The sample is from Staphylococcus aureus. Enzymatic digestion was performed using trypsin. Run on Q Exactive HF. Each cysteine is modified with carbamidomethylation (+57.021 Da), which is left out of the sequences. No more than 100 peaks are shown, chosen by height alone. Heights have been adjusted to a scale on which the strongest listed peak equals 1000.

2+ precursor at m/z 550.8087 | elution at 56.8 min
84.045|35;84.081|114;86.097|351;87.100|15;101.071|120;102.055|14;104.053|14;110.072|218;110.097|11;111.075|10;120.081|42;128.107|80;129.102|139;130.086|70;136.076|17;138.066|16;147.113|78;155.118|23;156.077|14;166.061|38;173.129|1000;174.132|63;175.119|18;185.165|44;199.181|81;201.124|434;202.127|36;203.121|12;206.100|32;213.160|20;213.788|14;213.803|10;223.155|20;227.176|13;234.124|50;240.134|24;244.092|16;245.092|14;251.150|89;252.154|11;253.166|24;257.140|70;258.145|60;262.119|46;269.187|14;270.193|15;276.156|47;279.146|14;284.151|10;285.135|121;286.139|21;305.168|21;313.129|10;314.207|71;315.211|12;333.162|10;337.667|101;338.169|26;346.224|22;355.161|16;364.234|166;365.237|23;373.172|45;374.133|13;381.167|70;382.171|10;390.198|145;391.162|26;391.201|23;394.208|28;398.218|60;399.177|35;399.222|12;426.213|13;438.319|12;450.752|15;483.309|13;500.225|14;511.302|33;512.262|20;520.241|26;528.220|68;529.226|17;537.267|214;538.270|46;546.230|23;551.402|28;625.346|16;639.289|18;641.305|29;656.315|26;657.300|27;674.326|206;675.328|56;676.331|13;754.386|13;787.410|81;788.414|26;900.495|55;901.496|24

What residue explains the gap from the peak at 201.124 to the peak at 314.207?
The match is leucine or isoleucine (L/I): gap 113.083, residue mass 113.084.

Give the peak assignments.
[(84.045, "immonium E-H2O"), (84.081, "immonium K-NH3"), (86.097, "immonium L/I"), (87.100, "immonium L/I 13C"), (102.055, "immonium E"), (110.072, "immonium H"), (111.075, "immonium H 13C"), (120.081, "immonium F"), (129.102, "y1-H2O"), (130.086, "y1-NH3"), (147.113, "y1"), (173.129, "a2"), (174.132, "a2 13C"), (185.165, "int. VI-CO"), (199.181, "int. II-CO"), (201.124, "b2"), (202.127, "b2 13C"), (213.160, "int. VI"), (223.155, "int. IH-CO"), (227.176, "int. II"), (234.124, "int. FN-CO"), (244.092, "int. NE"), (251.150, "int. IH"), (252.154, "int. IH 13C"), (257.140, "int. HF-CO"), (258.145, "y2-H2O"), (262.119, "int. FN"), (276.156, "y2"), (285.135, "int. HF"), (286.139, "int. HF 13C"), (314.207, "b3"), (315.211, "b3 13C"), (337.667, "y5++"), (338.169, "y5++ 13C"), (364.234, "int. IIH"), (365.237, "int. IIH 13C"), (373.172, "y3-NH3"), (390.198, "y3"), (391.162, "int. FNE"), (391.201, "y3 13C"), (394.208, "y6++"), (398.218, "int. IHF"), (399.177, "int. HFN"), (399.222, "int. IHF 13C"), (450.752, "y7++"), (511.302, "int. IIHF"), (512.262, "int. IHFN"), (520.241, "y4-NH3"), (528.220, "int. HFNE"), (529.226, "int. HFNE 13C"), (537.267, "y4"), (538.270, "y4 13C"), (656.315, "y5-H2O"), (657.300, "y5-NH3"), (674.326, "y5"), (675.328, "y5 13C"), (676.331, "y5 13C2"), (787.410, "y6"), (788.414, "y6 13C"), (900.495, "y7"), (901.496, "y7 13C")]

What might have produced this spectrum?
{"TVIIHFNEK": "99%"}

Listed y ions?
y1, y2, y3, y4, y5, y6 and y7.

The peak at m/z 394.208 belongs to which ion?
That peak, m/z 394.208, is y6++: the last 6 residues (IHFNEK), charge 2+.